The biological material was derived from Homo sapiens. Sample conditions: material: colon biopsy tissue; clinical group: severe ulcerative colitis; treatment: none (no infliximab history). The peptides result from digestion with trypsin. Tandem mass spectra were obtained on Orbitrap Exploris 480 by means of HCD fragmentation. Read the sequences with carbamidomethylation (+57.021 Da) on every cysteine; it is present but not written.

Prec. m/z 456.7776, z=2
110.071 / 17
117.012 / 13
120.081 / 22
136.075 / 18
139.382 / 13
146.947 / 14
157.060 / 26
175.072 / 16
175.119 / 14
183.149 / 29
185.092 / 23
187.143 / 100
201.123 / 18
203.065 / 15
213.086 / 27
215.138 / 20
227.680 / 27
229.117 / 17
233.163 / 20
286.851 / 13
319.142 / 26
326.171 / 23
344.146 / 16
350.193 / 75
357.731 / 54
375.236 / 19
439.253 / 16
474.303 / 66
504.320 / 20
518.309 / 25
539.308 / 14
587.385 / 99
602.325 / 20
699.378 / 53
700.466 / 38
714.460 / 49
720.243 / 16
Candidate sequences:
  DPILVSLR 50%
  DPLLVSLR 50%
These differ only by I and L, which have the same mass.
Neutral mass: 911.541 Da
Matched peaks under the best match:
| m/z | ion |
|---|---|
| 175.12 | y1 |
| 375.24 | y3 |
| 474.30 | y4 |
| 587.39 | y5 |
| 700.47 | y6 |
| 213.09 | b2 |
| 326.17 | b3 |
| 439.25 | b4 |
| 185.09 | a2 |